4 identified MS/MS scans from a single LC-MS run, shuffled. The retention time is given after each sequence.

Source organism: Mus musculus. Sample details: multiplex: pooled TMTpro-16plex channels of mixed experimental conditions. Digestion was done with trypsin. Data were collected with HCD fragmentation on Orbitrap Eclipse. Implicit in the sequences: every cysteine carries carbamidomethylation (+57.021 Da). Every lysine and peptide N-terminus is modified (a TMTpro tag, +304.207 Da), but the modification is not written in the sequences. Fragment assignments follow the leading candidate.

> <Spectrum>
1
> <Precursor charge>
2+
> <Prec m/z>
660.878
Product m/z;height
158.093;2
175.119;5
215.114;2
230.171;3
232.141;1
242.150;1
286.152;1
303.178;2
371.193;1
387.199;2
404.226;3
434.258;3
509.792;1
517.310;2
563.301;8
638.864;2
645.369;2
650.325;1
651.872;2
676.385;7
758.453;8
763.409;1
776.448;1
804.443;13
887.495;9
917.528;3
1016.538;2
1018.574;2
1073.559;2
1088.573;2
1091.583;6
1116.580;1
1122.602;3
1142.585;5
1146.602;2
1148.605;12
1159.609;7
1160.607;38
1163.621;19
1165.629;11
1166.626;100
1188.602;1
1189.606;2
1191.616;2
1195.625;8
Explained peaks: 158.093 y1-NH3, 175.119 y1, 215.114 y2-NH3, 232.141 y2, 286.152 y3-NH3, 303.178 y3, 371.193 int. ELQ, 387.199 y4-NH3, 404.226 y4, 434.258 b1, 517.310 y5, 563.301 b2, 645.369 y6, 651.872 precursor-H2O++, 676.385 b3, 758.453 y7, 776.448 a4, 804.443 b4, 887.495 y8, 917.528 b5, 1018.574 b6
Sequences that fit:
1. EELQITAGR 99%
RT (min): 11.5

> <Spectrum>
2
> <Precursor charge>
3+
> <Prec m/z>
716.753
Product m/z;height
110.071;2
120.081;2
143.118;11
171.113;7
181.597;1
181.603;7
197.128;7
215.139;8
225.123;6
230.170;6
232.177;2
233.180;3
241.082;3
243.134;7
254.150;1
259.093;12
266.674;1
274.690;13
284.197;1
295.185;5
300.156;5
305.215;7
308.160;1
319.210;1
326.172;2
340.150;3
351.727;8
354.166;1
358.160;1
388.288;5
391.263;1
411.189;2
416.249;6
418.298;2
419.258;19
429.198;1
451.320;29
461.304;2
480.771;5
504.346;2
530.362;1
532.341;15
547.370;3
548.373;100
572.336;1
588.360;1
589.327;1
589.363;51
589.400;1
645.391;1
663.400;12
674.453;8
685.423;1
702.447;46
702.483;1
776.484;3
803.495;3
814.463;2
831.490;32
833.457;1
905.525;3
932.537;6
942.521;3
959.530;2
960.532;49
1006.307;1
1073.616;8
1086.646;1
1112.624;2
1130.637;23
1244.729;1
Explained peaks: 143.118 int. LG-CO, 171.113 int. LG, 215.139 int. LE-CO, 225.123 int. LE-H2O, 241.082 int. EE-H2O, 243.134 int. LE, 259.093 int. EE, 274.690 y2++, 284.197 int. LGL, 300.156 int. GLE, 305.215 cleaved tag, 326.172 int. LDP, 340.150 int. ELD-H2O, 358.160 int. ELD, 391.263 a1, 419.258 b1, 429.198 int. GLEE, 451.320 y1, 504.346 a2, 530.362 y2-H2O, 532.341 b2, 548.373 y2, 572.336 b3-NH3, 589.363 b3, 645.391 y3-H2O, 663.400 y3, 674.453 a4, 685.423 b4-NH3, 702.447 b4, 776.484 y4, 803.495 a5, 814.463 b5-NH3, 831.490 b5, 905.525 y5, 932.537 a6, 942.521 b6-H2O, 960.532 b6, 1073.616 b7, 1112.624 b8-H2O, 1130.637 b8
Sequences that fit:
1. NLGLEELGIELDPK 99%
RT (min): 70.1

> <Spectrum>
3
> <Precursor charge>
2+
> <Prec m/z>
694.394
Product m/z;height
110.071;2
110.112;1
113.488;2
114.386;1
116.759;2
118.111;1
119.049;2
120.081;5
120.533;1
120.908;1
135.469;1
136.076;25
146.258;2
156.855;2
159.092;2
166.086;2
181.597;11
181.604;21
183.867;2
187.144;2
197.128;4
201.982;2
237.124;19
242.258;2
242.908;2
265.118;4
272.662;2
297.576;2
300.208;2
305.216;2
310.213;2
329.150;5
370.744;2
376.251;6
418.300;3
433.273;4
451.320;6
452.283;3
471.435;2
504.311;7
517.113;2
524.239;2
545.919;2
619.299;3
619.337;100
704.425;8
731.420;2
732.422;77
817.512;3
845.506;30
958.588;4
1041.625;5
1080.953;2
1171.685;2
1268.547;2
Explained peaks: 120.081 imm(F), 136.076 imm(Y), 166.086 y1, 237.124 int. TY-CO, 265.118 int. TY, 305.216 cleaved tag, 329.150 y2, 376.251 b1, 433.273 b2, 504.311 b3, 619.337 b4, 704.425 a5, 732.422 b5, 817.512 a6, 845.506 b6, 958.588 b7, 1041.625 b8-H2O
Sequences that fit:
1. AGADIIITYF 99%
RT (min): 77.6

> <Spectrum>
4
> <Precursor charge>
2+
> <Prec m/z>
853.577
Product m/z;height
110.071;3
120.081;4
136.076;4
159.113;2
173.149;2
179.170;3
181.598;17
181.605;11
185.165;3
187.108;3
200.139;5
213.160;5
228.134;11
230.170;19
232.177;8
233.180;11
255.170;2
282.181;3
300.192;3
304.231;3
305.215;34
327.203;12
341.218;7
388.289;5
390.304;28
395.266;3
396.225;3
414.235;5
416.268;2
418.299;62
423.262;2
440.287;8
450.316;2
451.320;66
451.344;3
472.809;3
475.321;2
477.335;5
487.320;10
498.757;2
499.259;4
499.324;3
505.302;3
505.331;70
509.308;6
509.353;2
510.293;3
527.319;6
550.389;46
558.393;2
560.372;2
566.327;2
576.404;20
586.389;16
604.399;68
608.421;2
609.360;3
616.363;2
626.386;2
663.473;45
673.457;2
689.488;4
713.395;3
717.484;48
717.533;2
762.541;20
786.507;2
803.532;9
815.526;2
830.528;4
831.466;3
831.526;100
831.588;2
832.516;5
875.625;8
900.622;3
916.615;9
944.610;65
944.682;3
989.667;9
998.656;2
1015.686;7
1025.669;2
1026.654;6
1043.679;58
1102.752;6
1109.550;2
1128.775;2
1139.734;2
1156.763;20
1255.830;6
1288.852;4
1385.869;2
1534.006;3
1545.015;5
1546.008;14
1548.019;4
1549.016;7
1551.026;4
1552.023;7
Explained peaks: 159.113 int. SV-CO, 185.165 int. VL-CO, 187.108 int. SV, 200.139 int. LN-CO, 213.160 int. VL, 228.134 int. LN, 282.181 int. SVL-H2O, 300.192 int. SVL, 305.215 cleaved tag, 327.203 int. VLN, 341.218 int. LNL, 390.304 a1, 414.235 int. SVLN, 418.299 b1, 440.287 int. VLNL, 451.320 y1, 477.335 a2, 487.320 b2-H2O, 505.331 b2, 550.389 y2, 576.404 a3, 586.389 b3-H2O, 604.399 b3, 663.473 y3, 689.488 a4, 717.484 b4, 762.541 y4, 803.532 a5, 831.526 b5, 875.625 y5, 916.615 a6, 944.610 b6, 989.667 y6, 1015.686 a7, 1025.669 b7-H2O, 1026.654 b7-NH3, 1043.679 b7, 1102.752 y7, 1128.775 a8, 1139.734 b8-NH3, 1156.763 b8, 1255.830 b9, 1288.852 y9
Sequences that fit:
1. LSVLNLVIVK 99%
RT (min): 84.5